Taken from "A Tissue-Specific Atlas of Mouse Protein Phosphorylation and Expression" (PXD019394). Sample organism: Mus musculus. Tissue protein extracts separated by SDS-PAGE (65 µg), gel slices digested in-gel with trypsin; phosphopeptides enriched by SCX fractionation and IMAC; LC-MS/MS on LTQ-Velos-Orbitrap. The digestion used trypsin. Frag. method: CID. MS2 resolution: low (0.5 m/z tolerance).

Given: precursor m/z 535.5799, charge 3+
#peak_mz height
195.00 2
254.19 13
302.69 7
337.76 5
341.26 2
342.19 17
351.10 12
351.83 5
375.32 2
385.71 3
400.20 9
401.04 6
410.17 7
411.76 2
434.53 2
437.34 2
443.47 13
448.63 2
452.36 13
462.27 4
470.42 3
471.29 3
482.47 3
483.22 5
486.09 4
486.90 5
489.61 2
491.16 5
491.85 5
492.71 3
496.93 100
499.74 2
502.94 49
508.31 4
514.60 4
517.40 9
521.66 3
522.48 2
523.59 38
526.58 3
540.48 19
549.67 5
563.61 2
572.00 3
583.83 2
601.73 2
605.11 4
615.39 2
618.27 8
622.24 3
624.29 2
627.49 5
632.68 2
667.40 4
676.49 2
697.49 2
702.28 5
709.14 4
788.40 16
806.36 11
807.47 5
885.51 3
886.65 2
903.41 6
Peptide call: RPSS[Phospho]PPPPSC[Carbamidomethyl]SSLR
Posterior probability: 98%
Lower-ranked matches: -
Precursor error: +0.0 ppm; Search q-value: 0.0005; From protein: Zinc finger protein 318 (Znf318, Q99PP2); Taxon: Mus musculus; Observed mass: 1603.718 Da; Residues the ladder does not order: R1-P2, S3-S4, P8-S9, S12-R14
Ion assignments: b2 (254.19) | b7-H3PO4²⁺ (351.10) | y3 (375.32) | b7²⁺ or b8-H3PO4²⁺ (400.20) | b4-H3PO4 (410.17) | b9-H3PO4²⁺ or y8-H2O²⁺ (443.47) | y8²⁺ (452.36) | y4 (462.27) | b4-NH3 (491.16) | precursor-H3PO4³⁺ (502.94) | b4 (508.31) | b10-H3PO4²⁺ (523.59) | y10-H2O²⁺ (540.48) | y5 (622.24) | y12-H3PO4²⁺ (627.49) | b6 (702.28) | y7-H2O (788.40) | y7 (806.36) | y7 13C (807.47) | y8 (903.41)